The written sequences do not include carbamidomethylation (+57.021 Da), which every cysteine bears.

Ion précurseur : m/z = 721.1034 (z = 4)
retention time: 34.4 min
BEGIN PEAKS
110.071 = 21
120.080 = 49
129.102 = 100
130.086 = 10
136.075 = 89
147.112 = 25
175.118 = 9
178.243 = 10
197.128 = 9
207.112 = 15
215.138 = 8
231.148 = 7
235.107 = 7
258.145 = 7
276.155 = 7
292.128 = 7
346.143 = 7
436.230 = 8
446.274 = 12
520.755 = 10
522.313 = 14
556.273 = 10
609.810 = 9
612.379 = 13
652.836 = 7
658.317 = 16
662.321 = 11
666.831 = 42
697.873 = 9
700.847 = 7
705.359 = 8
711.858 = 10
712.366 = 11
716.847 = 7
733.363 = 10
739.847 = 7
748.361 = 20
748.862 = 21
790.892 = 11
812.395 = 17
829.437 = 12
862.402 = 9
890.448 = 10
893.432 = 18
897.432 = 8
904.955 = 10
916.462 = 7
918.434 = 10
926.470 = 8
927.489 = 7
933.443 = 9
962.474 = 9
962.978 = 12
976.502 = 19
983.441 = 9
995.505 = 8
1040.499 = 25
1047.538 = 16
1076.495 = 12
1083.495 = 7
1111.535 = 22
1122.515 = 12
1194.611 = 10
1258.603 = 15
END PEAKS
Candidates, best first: {"KFGIKPVM(ox)GEDNYQFAFNDKM(ox)IEK": "very likely, 90%"}
Mods: oxidation on M8 and oxidation on M21; Elemental formula: C130H197N31O39S2; Mass error: +0.6 ppm; Backbone bonds with an ion: 11 of 23; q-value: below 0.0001; Precursor neutral mass: 2880.384 Da; Residues whose order the peaks leave open: F2-I4, K5-D11, N18-I22
Ions assigned:
ion	m/z
y1-H2O	129.10
Y immonium	136.08
F immonium	120.08
b12 2+	666.83
y8	1040.50
y1	147.11
y9	1111.54
b13 2+ isotope	748.86
b13 2+	748.36
y8-CH4SO	976.50
y7	893.43
b14 2+	812.40
b12-NH3 2+	658.32
y9-CH4SO	1047.54
y10	1258.60
b4	446.27
y7-CH4SO	829.44
y8 2+	520.76
y1-NH3	130.09
y10-CH4SO	1194.61
y23 3+	918.43
y9 2+	556.27
b11 2+	609.81
int PV	197.13
y2	276.16
prec-NH3 4+	716.85
b13-NH3 2+	739.85
y2-H2O	258.15
int YQ	292.13

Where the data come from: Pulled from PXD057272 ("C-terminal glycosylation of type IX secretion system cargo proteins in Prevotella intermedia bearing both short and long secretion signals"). The sample was taken from Prevotella intermedia ATCC 25611 = DSM 20706. Recorded for this sample: strain: ATCC 25611; medium: brain-heart infusion and tryptic soy broth with hemin, vitamin K and cysteine; time: 24 h growth. Protease: trypsin. Measured on Orbitrap Fusion Lumos.